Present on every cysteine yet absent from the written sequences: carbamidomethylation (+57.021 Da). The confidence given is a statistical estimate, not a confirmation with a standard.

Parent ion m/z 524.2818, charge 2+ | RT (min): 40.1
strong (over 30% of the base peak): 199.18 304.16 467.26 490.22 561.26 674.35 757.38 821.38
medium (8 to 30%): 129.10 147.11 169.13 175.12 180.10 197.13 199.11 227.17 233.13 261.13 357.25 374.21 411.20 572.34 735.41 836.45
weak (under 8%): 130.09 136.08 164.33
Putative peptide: LLM[+15.9949]IAGEER
How sure: 0.90
Modified residues: oxidation on M3
Calculated monoisotopic mass: 1046.5430 Da
Matched intensity: 76%
Bonds covered: 6 of 8
Source protein: Citron Rho-interacting kinase (CIT, O14578)
Taxon: Homo sapiens
Precursor neutral mass: 1046.549 Da
Assigned peaks:
m/z 175.12: y1
m/z 199.18: a2
m/z 227.17: b2
m/z 233.13: int LM[+15.9949]-CO
m/z 261.13: int LM[+15.9949]
m/z 304.16: y2
m/z 374.21: b3
m/z 411.20: y7++
m/z 490.22: y4
m/z 561.26: y5
m/z 674.35: y6
m/z 757.38: y7-CH4SO
m/z 821.38: y7

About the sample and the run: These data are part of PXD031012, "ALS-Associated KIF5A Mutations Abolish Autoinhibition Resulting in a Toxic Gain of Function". The sample was sourced from Homo sapiens. The study asks how ALS-linked KIF5A mutations causing exon 27 skipping alter the motor protein's function and interactions. V5-tagged wild-type KIF5A or the ALS mutant lacking exon 27 was expressed in a neuroblastoma cell line, immunoprecipitated, and its interacting proteins were identified by LC-MS/MS. The sample: strain: SK-N-AS; material: cell lysate; genotype: V5-KIF5A wild type; treatment: anti-V5 immunoprecipitation; time: 24 h after transfection; extract: V5 immunoprecipitate eluate; method: nanoLC C18, positive mode, DDA, Q Exactive. The proteins were cleaved with trypsin.